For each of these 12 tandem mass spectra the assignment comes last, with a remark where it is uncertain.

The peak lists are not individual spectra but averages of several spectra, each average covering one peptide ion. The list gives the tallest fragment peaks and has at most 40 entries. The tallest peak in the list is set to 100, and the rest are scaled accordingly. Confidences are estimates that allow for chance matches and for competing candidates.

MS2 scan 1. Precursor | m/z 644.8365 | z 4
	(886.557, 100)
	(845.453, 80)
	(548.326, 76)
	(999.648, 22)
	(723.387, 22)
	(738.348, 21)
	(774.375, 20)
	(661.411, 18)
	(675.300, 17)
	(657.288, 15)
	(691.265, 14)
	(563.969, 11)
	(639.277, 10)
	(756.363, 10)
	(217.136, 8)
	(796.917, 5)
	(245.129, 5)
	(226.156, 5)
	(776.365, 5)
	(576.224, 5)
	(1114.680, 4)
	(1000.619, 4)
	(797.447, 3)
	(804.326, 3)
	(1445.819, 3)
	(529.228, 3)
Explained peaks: [(548.326, "y4"), (661.411, "y5 +I"), (886.557, "y7 +PK"), (999.648, "y8 +L"), (1114.680, "y9 +D"), (723.387, "y12++ +SED"), (796.917, "y13++ +F"), (845.453, "y14++ +P"), (563.969, "y14+++"), (675.300, "b8"), (774.375, "b9 +V"), (529.228, "b6-H2O"), (657.288, "b8-H2O"), (756.363, "b9-H2O"), (217.136, "int. PF-CO"), (226.156, "int. PK"), (245.129, "int. PF"), (691.265, "int. PFSEDD")]
Likeliest peptide: ATTDASAGVLPFSEDDLPKIPYLR
Confidence: high
Bonds covered: 10 of 23

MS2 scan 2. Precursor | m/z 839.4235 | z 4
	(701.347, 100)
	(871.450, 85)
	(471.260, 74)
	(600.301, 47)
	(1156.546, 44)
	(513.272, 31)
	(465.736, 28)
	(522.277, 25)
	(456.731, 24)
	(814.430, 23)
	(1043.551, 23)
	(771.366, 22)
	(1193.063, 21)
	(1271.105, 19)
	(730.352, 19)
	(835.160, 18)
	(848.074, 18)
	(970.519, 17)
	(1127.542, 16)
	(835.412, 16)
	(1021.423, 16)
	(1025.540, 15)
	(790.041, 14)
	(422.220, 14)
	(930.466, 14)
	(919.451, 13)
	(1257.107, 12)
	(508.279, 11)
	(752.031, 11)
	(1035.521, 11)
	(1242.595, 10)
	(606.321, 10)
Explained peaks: [(471.260, "y4"), (600.301, "y5 +E"), (701.347, "y6 +T"), (814.430, "y7 +L"), (871.450, "y8 +G"), (970.519, "y9 +V"), (1156.546, "y21++"), (771.366, "y21+++"), (730.352, "b6"), (422.220, "b7++ +L"), (930.466, "b8 +S"), (465.736, "b8++"), (1043.551, "b9 +I"), (522.277, "b9++"), (606.321, "b11++ +PA"), (1127.542, "b20++"), (752.031, "b20+++"), (1193.063, "b21++ +M"), (1242.595, "b22++ +V"), (1271.105, "b23++ +G"), (456.731, "b8-H2O++"), (1025.540, "b9-H2O"), (513.272, "b9-H2O++"), (835.160, "parent-NH3++++"), (835.412, "parent-NH3++++ M+1")]
Likeliest peptide: DHILNHLSIPAAC(+57.02)FTHPEISMVGLTEPQAR
Confidence: high
Bonds covered: 12 of 29

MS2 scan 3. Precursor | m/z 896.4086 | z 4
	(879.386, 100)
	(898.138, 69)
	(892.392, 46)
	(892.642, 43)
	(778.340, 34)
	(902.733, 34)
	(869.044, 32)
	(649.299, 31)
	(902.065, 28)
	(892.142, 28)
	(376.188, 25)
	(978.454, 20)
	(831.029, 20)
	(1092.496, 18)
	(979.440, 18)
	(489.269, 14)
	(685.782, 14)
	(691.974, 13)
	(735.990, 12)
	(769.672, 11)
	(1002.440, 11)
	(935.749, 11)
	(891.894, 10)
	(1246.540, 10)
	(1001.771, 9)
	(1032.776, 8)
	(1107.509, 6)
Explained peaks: [(376.188, "y4"), (489.269, "y5 +I"), (649.299, "y6 +C(+57.02)"), (778.340, "y7 +E"), (879.386, "y8 +T"), (978.454, "y9 +V"), (1092.496, "y10 +N"), (1001.771, "y28+++"), (685.782, "b12++"), (691.974, "b19+++"), (831.029, "b23+++"), (869.044, "b24+++ +N"), (902.065, "b25+++ +V"), (935.749, "b26+++ +T"), (891.894, "parent-H2O++++"), (892.142, "parent-NH3++++"), (892.392, "parent-NH3++++ M+1"), (892.642, "parent-NH3++++ M+2")]
Likeliest peptide: AFFDVHDQEGSHPGGIHLEMTGQNVTEC(+57.02)IGGSR
Confidence: high
Bonds covered: 10 of 32

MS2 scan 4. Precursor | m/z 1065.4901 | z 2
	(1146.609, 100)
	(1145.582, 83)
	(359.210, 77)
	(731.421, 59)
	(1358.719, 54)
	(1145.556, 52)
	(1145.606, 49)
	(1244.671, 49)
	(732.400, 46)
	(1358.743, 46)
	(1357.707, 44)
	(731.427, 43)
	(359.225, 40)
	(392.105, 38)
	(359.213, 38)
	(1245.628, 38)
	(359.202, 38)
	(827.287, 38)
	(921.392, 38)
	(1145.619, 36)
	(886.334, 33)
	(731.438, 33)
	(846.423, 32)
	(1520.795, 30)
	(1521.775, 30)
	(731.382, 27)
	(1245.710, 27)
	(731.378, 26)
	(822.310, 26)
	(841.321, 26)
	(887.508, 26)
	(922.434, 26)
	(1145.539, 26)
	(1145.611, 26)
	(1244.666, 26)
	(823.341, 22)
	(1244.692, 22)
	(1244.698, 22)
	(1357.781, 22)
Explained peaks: [(359.202, "y3 +PSR"), (731.421, "y7"), (846.423, "y8 +D"), (1145.582, "y11 +GEI"), (1244.666, "y12 +V"), (1357.707, "y13 +L"), (1520.795, "y14 +Y"), (886.334, "b7"), (921.392, "b8-CH4SO"), (1358.719, "y13 M+1"), (1521.775, "y14 M+1")]
Likeliest peptide: AM(+15.99)M(+15.99)DEYLVGEIDASTIPSR
Confidence: high
Bonds covered: 7 of 18

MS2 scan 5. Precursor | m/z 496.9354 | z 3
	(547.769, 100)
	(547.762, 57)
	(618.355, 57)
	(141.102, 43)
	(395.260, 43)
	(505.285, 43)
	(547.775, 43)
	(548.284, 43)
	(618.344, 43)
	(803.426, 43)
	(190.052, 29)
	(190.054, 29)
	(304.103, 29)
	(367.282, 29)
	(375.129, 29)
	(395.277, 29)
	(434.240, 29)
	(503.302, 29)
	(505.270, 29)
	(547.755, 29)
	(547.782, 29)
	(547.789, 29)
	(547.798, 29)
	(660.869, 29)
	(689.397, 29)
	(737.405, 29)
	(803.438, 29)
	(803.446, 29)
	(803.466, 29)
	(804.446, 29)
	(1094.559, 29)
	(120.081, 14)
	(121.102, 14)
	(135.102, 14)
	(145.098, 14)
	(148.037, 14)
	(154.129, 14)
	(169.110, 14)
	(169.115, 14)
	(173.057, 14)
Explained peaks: [(503.302, "y5"), (1094.559, "y11"), (547.769, "y11++"), (660.869, "y13++ +II"), (395.260, "b4"), (141.102, "a2"), (367.282, "a4"), (395.277, "int. IIPA")]
Likeliest peptide: APIIPADNGHAVSAR
Confidence: low

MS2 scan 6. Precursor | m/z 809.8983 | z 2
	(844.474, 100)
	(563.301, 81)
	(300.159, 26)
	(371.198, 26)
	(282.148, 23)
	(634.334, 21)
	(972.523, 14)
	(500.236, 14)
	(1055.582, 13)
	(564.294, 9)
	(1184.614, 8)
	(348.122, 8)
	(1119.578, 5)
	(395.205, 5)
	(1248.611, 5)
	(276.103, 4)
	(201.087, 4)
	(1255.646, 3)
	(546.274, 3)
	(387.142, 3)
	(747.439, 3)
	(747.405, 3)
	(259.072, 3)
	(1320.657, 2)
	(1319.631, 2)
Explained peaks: [(395.205, "y3 +GYR"), (563.301, "y5 +PA"), (634.334, "y6 +A"), (747.405, "y7 +L"), (844.474, "y8 +P"), (972.523, "y9 +Q"), (1119.578, "y10 +M(+15.99)"), (1248.611, "y11 +E"), (1319.631, "y12 +A"), (201.087, "b2 +(+42.01)-AS"), (300.159, "b3 +V"), (371.198, "b4 +A"), (500.236, "b5 +E"), (546.274, "y5-NH3"), (1055.582, "y10-CH4SO"), (1184.614, "y11-CH4SO"), (1255.646, "y12-CH4SO"), (282.148, "b3-H2O"), (276.103, "int. M(+15.99)Q"), (348.122, "int. AEM(+15.99)")]
Likeliest peptide: (+42.01)-ASVAEM(+15.99)QPLAPAGYR
Confidence: very high
Bonds covered: 10 of 14

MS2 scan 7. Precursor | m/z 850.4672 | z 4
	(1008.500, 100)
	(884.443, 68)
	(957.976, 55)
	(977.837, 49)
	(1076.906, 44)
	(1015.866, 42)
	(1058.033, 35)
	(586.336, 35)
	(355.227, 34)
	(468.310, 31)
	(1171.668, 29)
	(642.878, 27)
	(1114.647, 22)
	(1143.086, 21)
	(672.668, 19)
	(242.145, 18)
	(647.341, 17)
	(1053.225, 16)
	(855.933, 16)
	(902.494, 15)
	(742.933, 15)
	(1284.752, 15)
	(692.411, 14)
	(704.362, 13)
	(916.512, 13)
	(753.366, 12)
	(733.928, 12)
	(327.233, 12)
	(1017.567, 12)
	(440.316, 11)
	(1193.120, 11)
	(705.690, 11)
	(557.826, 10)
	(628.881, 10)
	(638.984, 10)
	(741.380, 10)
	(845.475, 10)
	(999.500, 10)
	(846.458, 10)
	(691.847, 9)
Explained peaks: [(753.366, "y7"), (691.847, "y12++"), (741.380, "y13++ +V"), (855.933, "y15++ +TQ"), (884.443, "y16++ +G"), (957.976, "y17++ +F"), (638.984, "y17+++"), (1008.500, "y18++ +T"), (672.668, "y18+++"), (1058.033, "y19++ +V"), (705.690, "y19+++"), (1143.086, "y21++ +GL"), (977.837, "y27+++"), (1053.225, "y29+++ +LL"), (1076.906, "y30+++ +A"), (242.145, "b3 +AVA"), (355.227, "b4 +L"), (468.310, "b5 +L"), (902.494, "b9"), (1114.647, "b11 +LV"), (557.826, "b11++"), (1171.668, "b12 +G"), (586.336, "b12++"), (1284.752, "b13 +L"), (642.878, "b13++"), (692.411, "b14++ +V"), (742.933, "b15++ +T"), (999.500, "y18-H2O++"), (733.928, "b15-H2O++"), (327.233, "a4"), (440.316, "a5"), (647.341, "int. PEHALV")]
Likeliest peptide: AVALLPEHALVGLVTFGTQVHLHELGFSDLSK
Confidence: high
Bonds covered: 15 of 31

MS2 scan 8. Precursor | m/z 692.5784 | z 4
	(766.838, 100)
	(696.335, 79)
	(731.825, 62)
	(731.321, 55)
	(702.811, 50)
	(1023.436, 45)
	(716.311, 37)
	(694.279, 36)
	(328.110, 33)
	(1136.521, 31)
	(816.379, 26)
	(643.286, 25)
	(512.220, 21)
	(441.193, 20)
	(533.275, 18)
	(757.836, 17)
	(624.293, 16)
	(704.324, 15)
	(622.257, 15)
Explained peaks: [(702.811, "y15++"), (731.321, "y16++ +G"), (766.838, "y17++ +A"), (816.379, "y18++ +V"), (533.275, "b6"), (696.335, "b7 +Y"), (1023.436, "b10 +PDD"), (512.220, "b10++"), (1136.521, "b11 +L"), (757.836, "y17-H2O++"), (328.110, "int. PDD"), (441.193, "int. PDDL"), (731.825, "y16++ M+1")]
Likeliest peptide: AHAPGVYPDDLVAGPSSSGGAGGDRDVDK
Confidence: high
Bonds covered: 7 of 28

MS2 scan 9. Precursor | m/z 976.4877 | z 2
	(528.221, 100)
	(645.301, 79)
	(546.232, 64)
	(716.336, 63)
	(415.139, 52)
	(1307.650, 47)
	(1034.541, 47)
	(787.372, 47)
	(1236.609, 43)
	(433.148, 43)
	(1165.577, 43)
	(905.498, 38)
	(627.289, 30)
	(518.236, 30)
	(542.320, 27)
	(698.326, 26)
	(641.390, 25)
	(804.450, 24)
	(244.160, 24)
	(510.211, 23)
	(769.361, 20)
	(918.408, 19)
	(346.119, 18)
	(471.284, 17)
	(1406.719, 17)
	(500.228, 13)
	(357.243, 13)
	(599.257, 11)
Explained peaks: [(244.160, "y2 +PK"), (357.243, "y3 +I"), (471.284, "y4 +N"), (542.320, "y5 +A"), (641.390, "y6 +V"), (804.450, "y7 +Y"), (905.498, "y8 +T"), (1034.541, "y9 +E"), (1165.577, "y10 +M"), (1236.609, "y11 +A"), (1307.650, "y12 +A"), (1406.719, "y13 +V"), (346.119, "b3 +DTE"), (433.148, "b4 +S"), (546.232, "b5 +L"), (645.301, "b6 +V"), (716.336, "b7 +A"), (787.372, "b8 +A"), (918.408, "b9 +M"), (415.139, "b4-H2O"), (528.221, "b5-H2O"), (627.289, "b6-H2O"), (698.326, "b7-H2O"), (769.361, "b8-H2O"), (518.236, "a5")]
Likeliest peptide: DTESLVAAMETYVANIPK
Confidence: very high
Bonds covered: 14 of 17

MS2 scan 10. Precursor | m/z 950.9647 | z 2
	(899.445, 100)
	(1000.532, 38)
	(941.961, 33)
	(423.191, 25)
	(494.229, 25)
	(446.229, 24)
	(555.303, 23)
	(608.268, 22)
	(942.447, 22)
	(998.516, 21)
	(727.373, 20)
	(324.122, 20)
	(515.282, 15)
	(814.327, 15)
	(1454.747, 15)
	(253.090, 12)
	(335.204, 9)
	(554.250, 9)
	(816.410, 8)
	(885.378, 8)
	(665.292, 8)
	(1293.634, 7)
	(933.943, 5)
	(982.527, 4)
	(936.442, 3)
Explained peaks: [(554.250, "y4"), (814.327, "y6 +EM"), (1293.634, "y11"), (253.090, "b2 +DH"), (324.122, "b3 +A"), (423.191, "b4 +V"), (494.229, "b5 +A"), (608.268, "b6 +N"), (665.292, "b7 +G"), (942.447, "parent-NH3++")]
Likeliest peptide: DHAVANGPIVLEMDTYR
Confidence: very high
Bonds covered: 8 of 16

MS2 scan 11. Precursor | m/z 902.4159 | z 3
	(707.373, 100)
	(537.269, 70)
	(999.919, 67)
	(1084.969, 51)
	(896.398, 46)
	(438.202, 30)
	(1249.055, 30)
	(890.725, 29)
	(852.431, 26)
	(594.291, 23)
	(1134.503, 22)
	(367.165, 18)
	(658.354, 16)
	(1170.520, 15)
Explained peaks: [(658.354, "y7"), (852.431, "y9 +GH"), (999.919, "y20++"), (1084.969, "y22++ +GL"), (1134.503, "y23++ +V"), (1249.055, "y26++ +GTA"), (367.165, "b4"), (438.202, "b5 +A"), (537.269, "b6 +V"), (594.291, "b7 +G"), (707.373, "b8 +L"), (896.398, "parent-H2O+++")]
Likeliest peptide: AHGTAVGLPSDDDMGNSEVGHNALGAGR
Confidence: high
Bonds covered: 8 of 27

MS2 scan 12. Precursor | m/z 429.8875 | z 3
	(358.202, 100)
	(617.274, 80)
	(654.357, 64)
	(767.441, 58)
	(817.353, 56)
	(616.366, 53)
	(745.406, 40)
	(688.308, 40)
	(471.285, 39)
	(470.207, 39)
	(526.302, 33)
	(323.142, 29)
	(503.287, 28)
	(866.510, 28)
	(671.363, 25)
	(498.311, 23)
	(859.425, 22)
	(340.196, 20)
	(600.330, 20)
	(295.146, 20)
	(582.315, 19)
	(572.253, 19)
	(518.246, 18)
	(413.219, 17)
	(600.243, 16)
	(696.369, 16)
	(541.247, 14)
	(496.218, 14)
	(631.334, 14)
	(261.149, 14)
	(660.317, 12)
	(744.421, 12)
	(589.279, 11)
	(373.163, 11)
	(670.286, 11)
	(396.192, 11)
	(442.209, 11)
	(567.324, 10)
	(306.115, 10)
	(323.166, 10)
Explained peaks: [(261.149, "y2 +NK"), (358.202, "y3 +P"), (471.285, "y4 +L"), (600.330, "y5 +E"), (671.363, "y6 +A"), (323.142, "b3 +ANH"), (470.207, "b4 +F"), (617.274, "b5 +F"), (688.308, "b6 +A"), (817.353, "b7 +E"), (340.196, "y3-H2O"), (582.315, "y5-H2O"), (306.115, "b3-NH3"), (600.243, "b5-NH3"), (295.146, "a3"), (442.209, "a4"), (589.279, "a5"), (660.317, "a6")]
Likeliest peptide: ANHFFAELPNK
Confidence: very high
Bonds covered: 7 of 10

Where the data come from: Source species: Zea mays. Fragmented using CID.